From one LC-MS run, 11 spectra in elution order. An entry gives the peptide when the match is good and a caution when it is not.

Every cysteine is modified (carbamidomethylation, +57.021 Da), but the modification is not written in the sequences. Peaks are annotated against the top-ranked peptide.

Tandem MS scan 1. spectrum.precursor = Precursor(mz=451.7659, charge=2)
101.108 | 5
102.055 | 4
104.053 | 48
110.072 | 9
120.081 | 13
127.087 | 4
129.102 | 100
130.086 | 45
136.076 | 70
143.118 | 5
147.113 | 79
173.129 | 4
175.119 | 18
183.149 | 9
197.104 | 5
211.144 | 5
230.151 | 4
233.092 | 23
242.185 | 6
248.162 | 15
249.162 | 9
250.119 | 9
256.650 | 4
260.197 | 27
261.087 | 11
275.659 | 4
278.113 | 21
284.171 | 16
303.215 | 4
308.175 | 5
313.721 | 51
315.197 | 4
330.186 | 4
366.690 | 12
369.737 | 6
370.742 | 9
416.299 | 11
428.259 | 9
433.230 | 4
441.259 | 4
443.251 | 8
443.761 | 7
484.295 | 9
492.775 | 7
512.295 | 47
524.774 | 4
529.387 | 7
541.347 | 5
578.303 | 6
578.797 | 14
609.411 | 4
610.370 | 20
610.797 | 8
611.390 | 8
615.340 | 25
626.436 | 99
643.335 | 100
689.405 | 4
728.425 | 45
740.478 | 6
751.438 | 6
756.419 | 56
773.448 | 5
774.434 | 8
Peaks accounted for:
ion	m/z
imm K	101.108
imm M	104.053
y1-H2O	129.102
y1-NH3	130.086
y1	147.113
b2-NH3	197.104
y2-H2O	242.185
b5^2	256.650
y2	260.197
b4	441.259
precursor-NH3^2	443.251
b5	512.295
a6	615.340
b6	643.335
y6	689.405
a7	728.425
b7	756.419
Peptide call: GRLNAMLK
Estimated confidence: high
Mods: none; Chemical formula: C38H71N13O10S; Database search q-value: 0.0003

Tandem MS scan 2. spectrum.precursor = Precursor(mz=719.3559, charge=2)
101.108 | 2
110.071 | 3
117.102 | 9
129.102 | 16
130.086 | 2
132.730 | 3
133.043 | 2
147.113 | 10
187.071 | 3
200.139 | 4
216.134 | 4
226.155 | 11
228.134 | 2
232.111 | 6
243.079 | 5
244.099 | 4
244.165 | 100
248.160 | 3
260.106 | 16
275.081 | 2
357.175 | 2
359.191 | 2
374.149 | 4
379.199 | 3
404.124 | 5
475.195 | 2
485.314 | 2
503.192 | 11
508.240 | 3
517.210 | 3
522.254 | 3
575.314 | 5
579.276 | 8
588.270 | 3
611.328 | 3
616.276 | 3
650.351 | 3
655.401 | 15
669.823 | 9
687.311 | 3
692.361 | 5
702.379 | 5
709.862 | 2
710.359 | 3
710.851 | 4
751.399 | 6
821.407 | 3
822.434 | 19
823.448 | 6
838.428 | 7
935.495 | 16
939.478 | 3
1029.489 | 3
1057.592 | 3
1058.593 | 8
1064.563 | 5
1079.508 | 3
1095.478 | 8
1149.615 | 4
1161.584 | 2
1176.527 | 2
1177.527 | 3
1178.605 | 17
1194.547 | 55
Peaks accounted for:
ion	m/z
imm K	101.108
y1-H2O	129.102
y1-NH3	130.086
imm C(cam)	133.043
y1	147.113
y2-H2O	226.155
a2	232.111
y2	244.165
b2	260.106
int CN	275.081
int NEI	357.175
y3	359.191
b3	374.149
int CNE	404.124
a4	475.195
b4	503.192
int TKYD	508.240
int CNEI	517.210
y4	522.254
b5	616.276
y5	650.351
y11^2	669.823
b6	687.311
y6	751.399
y7	822.434
y9	1064.563
b9	1079.508
y10-NH3	1161.584
b10-H2O	1176.527
b10-NH3	1177.527
y10	1178.605
b10	1194.547
Peptide call: VCNEIATKYDPK
Estimated confidence: high
Mods: only the fixed ones; Chemical formula: C62H100N16O21S; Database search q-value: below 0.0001

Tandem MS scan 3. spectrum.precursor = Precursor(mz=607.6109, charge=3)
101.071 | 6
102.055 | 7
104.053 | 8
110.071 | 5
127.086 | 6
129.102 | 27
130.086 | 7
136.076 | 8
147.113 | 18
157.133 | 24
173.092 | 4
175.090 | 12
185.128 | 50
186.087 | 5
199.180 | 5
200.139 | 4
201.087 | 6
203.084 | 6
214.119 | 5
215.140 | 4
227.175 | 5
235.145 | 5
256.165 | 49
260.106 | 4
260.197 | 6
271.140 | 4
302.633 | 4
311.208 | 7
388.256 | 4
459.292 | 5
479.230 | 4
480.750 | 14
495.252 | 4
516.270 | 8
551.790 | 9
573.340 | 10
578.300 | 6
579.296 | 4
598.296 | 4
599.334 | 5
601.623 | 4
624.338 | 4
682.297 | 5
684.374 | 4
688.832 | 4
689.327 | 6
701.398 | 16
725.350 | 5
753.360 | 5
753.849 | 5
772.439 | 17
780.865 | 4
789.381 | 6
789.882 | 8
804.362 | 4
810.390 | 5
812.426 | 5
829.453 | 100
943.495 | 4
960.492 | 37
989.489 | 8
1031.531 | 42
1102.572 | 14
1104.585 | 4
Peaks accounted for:
ion	m/z
imm E	102.055
imm M	104.053
y1-H2O	129.102
y1-NH3	130.086
imm Y	136.076
y1	147.113
y2-H2O	200.139
b2	214.119
y5	624.338
y11^2	689.327
y12^2	753.849
y13^2	804.362
Peptide call: VNTEMM(ox)NTM(ox)IYDKAK
Estimated confidence: very low
Also possible: VNTEM(ox)MNTM(ox)IYDKAK, very low; VNTEM(ox)M(ox)NTMIYDKAK, very low
Same sequence; the site is what is uncertain.
Probably mixed in: LAAMGAQNAQLK, charge 2, m/z 608.33; its peaks: b2 185.128, b3 256.165, y2 260.197, y3 388.256, y4 459.292, y5 573.340, y6 701.398, y7 772.439, y8 829.453, y9 960.492, y10 1031.531, y11 1102.572

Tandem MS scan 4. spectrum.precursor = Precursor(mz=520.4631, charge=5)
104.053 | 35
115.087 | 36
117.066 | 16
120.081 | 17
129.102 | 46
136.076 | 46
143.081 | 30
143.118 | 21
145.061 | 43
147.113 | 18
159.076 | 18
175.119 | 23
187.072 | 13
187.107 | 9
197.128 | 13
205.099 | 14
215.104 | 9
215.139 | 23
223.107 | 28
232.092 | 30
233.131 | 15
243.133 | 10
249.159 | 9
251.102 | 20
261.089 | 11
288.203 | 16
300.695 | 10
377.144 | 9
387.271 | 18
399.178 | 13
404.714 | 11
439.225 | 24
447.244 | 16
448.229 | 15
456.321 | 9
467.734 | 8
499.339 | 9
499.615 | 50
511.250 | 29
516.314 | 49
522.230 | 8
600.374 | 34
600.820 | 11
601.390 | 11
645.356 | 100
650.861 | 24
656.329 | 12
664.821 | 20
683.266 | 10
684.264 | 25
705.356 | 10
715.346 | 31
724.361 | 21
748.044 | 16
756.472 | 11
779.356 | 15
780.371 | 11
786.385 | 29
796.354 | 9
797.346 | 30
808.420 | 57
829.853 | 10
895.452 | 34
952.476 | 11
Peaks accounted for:
ion	m/z
a2	115.087
imm F	120.081
y1-H2O	129.102
b2	143.081
y1	147.113
y5^2	300.695
y4	499.339
y17^3	656.329
y18^3	705.356
y19^3	724.361
y20^3	748.044
y7	756.472
y21^3	786.385
Peptide call: AAVDAGFCDHDRQIGQTGVTVRPK
Estimated confidence: fairly high
Mods: only the fixed ones; Chemical formula: C109H176N36O36S; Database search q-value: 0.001
Probably mixed in: SGSYEEVLR, charge 2, m/z 520.26; its peaks: b2 145.061, y1 175.119, b3 232.092, y2 288.203, y3 387.271, y4 516.314, y5 645.356, y6 808.420, y7 895.452, y8 952.476

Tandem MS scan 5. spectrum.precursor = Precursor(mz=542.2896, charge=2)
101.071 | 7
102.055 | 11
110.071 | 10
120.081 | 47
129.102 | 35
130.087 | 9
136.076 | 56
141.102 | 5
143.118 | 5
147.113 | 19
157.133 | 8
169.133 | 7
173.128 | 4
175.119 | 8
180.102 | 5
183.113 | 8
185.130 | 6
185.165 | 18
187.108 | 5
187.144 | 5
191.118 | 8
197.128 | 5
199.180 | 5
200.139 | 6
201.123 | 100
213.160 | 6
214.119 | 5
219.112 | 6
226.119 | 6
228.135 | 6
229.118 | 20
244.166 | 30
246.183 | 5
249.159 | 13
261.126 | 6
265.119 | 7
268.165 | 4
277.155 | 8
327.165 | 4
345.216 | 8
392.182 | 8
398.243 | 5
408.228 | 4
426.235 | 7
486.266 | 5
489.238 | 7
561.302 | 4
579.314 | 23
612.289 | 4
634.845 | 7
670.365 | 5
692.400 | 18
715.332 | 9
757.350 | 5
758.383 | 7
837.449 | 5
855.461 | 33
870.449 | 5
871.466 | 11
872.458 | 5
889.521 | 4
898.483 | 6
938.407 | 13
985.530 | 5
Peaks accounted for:
ion	m/z
y1-H2O	129.102
y1-NH3	130.087
imm Y	136.076
y1	147.113
a2	201.123
b2	229.118
y2	244.166
int IY-CO	249.159
int IY	277.155
y3	345.216
b3	392.182
y4-H2O	398.243
y5-H2O	561.302
y5	579.314
y6	692.400
y7-H2O	837.449
y7	855.461
Peptide call: DIYLYATPK
Estimated confidence: high
Mods: none; Chemical formula: C52H78N10O15; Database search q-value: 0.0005

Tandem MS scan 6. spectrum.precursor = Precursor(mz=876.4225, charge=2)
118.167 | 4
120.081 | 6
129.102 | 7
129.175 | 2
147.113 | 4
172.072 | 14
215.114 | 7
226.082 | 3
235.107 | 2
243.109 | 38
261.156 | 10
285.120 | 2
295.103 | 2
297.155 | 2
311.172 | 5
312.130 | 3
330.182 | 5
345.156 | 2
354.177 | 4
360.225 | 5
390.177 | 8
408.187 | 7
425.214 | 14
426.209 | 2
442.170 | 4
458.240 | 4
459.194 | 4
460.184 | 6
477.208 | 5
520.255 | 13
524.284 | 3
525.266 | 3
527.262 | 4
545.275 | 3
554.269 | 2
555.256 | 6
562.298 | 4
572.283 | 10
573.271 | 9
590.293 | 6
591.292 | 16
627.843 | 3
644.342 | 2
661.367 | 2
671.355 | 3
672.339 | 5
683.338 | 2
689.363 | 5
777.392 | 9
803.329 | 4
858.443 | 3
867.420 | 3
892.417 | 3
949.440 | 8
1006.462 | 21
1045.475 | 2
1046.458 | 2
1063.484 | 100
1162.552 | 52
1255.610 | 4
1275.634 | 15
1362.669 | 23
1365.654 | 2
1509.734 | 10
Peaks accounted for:
ion	m/z
imm F	120.081
y1-H2O	129.102
y1	147.113
b2	172.072
a3	215.114
b3-NH3	226.082
int FS	235.107
b3	243.109
y2	261.156
y3	360.225
b4	390.177
b5-H2O	459.194
b5-NH3	460.184
b5	477.208
y4	520.255
a6	562.298
b6-H2O	572.283
b6-NH3	573.271
b6	590.293
y5	591.292
a7	661.367
b7-H2O	671.355
b7-NH3	672.339
b7	689.363
y7	777.392
precursor-H2O^2	867.420
y8	892.417
y9	949.440
y10	1006.462
y11-NH3	1046.458
y11	1063.484
y12	1162.552
y13	1275.634
y14	1362.669
y15	1509.734
Peptide call: NGAFSLVGGGDSVACVNK
Estimated confidence: high
Mods: only the fixed ones; Chemical formula: C73H118N22O26S; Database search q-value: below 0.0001

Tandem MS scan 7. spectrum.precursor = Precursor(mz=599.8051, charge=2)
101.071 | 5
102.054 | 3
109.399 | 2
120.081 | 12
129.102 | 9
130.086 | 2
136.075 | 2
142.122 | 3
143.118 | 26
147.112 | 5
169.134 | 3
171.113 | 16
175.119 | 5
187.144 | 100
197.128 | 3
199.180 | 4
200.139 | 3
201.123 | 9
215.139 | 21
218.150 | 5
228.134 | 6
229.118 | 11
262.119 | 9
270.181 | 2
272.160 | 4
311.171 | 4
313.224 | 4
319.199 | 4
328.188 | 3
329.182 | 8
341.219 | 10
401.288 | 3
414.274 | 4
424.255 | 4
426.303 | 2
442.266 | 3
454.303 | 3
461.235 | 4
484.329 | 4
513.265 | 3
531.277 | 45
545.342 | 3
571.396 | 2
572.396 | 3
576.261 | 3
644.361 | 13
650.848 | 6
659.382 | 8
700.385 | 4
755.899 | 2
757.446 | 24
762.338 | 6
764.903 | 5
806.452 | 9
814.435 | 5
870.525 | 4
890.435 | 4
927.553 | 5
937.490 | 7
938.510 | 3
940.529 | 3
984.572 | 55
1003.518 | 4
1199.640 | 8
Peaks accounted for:
ion	m/z
imm F	120.081
y1	175.119
b2	262.119
y5	545.342
y6	659.382
y7	806.452
y8	937.490
Peptide call: FNMFNSAVIR
Estimated confidence: fairly high
Mods: none; Chemical formula: C54H83N15O14S; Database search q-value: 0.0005
Probably mixed in: TIGGIIIPDTAK, charge 2, m/z 599.86; its peaks: y1 147.112, b2 215.139, y2 218.150, b3 272.160, y3 319.199, b4 329.182, b5 442.266, y5 531.277, y6 644.361, y7 757.446, y8 870.525, y9 927.553, y10 984.572

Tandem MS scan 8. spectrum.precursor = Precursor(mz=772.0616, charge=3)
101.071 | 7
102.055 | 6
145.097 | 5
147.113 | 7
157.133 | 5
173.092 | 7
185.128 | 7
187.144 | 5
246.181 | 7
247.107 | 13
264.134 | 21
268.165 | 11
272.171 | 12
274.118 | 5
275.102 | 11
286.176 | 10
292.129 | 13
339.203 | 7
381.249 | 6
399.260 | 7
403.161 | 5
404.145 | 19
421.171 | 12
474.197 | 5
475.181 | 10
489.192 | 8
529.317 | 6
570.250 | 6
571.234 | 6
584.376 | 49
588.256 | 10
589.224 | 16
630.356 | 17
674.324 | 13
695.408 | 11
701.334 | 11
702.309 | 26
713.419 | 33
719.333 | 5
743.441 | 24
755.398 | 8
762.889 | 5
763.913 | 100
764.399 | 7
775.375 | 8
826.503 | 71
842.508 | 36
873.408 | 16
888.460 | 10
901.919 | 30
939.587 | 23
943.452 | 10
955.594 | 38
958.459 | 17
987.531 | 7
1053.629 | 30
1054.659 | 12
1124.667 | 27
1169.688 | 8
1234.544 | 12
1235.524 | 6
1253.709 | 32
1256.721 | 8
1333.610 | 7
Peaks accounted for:
ion	m/z
imm E	102.055
a2	157.133
b2	185.128
b3-H2O	268.165
b3	286.176
b4-H2O	381.249
b4	399.260
y15^2	873.408
y16^2	901.919
y17^2	958.459
y10	1234.544
y11	1333.610
Peptide call: IATILGPSDIVSDNNHIYSER
Estimated confidence: fairly high
Mods: none; Chemical formula: C100H160N28O35; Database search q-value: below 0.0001
Probably mixed in: QYEANIIEPLQVK, charge 2, m/z 772.92; its peaks: y1 147.113, y2 246.181, b2 292.129, b3 421.171, y5 584.376, y6 713.419, b6 719.333, y7 826.503, y8 939.587, y9 1053.629, y10 1124.667, y11 1253.709

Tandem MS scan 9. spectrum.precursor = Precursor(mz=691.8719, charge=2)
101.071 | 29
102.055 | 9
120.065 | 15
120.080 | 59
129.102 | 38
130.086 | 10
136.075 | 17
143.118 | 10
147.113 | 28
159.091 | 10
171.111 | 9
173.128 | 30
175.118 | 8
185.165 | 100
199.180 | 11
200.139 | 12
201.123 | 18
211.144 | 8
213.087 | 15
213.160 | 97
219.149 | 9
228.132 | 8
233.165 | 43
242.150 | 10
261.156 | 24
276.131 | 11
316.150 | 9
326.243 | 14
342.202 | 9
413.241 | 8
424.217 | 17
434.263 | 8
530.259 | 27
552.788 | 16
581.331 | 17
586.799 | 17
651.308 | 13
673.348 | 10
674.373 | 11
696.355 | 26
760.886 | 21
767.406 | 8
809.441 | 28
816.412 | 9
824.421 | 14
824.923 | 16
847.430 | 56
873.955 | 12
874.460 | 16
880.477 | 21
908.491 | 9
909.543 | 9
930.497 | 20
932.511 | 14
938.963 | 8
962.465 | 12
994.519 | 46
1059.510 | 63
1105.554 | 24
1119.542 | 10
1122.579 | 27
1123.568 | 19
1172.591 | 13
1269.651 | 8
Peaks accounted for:
ion	m/z
imm Q	101.071
imm F	120.080
y1-H2O	129.102
y1-NH3	130.086
y1	147.113
a2	233.165
b2	261.156
y4	434.263
y10-H2O^2	552.788
y5	581.331
y6	696.355
y7	809.441
y8	880.477
y9	994.519
y10-NH3	1105.554
y10	1122.579
y11	1269.651
Peptide call: IFQNALDFSSIK
Estimated confidence: high
Mods: none; Chemical formula: C64H99N15O19; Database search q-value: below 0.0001

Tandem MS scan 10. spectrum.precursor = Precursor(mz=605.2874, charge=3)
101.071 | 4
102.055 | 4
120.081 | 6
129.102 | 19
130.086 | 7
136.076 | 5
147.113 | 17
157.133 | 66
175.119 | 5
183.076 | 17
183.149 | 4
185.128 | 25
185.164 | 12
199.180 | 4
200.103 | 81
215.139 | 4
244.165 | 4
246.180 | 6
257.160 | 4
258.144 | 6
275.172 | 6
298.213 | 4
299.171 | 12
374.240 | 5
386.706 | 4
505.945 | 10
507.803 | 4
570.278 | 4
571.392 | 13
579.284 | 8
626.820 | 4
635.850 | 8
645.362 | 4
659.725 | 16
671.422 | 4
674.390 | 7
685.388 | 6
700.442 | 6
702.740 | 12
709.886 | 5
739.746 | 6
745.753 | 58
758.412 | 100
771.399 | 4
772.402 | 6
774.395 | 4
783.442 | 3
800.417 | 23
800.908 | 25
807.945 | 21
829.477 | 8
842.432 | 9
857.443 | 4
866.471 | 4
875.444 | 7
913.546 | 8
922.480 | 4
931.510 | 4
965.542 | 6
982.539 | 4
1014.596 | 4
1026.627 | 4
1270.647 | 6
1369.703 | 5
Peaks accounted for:
ion	m/z
imm E	102.055
imm F	120.081
imm Y	136.076
y1	175.119
y5	645.362
y6	774.395
y7-H2O	857.443
y7	875.444
Peptide call: YFDDPSTITEEEVLR
Estimated confidence: fairly high
Mods: none; Chemical formula: C80H120N18O30; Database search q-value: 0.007
Probably mixed in: IALLENGVIIR, charge 2, m/z 605.88; its peaks: b2 185.128, b3 298.213, y6 671.422, y8 913.546, y9 1026.627

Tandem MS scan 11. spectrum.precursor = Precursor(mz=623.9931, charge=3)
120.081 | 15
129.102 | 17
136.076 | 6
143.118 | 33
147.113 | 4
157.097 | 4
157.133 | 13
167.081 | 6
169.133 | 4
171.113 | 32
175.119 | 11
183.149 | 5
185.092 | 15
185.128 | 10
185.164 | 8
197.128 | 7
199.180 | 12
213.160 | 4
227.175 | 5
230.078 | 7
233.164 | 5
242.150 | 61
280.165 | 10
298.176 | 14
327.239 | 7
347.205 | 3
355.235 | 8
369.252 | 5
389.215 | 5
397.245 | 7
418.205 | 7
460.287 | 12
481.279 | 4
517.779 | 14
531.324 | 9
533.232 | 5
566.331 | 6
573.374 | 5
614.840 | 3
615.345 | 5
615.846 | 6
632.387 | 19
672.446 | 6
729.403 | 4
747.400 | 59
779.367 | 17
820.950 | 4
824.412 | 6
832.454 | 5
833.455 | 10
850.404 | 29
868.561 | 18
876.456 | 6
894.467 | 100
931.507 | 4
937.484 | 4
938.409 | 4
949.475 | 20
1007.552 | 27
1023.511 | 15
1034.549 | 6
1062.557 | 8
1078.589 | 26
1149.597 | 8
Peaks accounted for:
ion	m/z
imm F	120.081
y1	175.119
b2	230.078
y3	347.205
y4	460.287
y5	573.374
y6	672.446
y14^2	820.950
y8	868.561
Peptide call: NDFNTCHIPVVLLTAR
Estimated confidence: fairly high
Mods: only the fixed ones; Chemical formula: C82H132N24O24S; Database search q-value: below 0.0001
Probably mixed in: GIALFDTATAIR, charge 2, m/z 624.85; its peaks: b2 171.113, b3 242.150, b4 355.235, y5 531.324, y7 747.400, y8 894.467, y9 1007.552, y10 1078.589

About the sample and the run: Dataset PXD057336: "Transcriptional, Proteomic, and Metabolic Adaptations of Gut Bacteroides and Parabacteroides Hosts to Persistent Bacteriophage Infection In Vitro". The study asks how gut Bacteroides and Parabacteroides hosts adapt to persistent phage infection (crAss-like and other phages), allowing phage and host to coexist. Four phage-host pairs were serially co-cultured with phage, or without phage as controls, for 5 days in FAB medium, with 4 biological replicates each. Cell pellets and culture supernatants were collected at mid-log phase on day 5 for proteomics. The protease used was trypsin. Peptides were fragmented with HCD and the spectra were recorded on Orbitrap Exploris 480.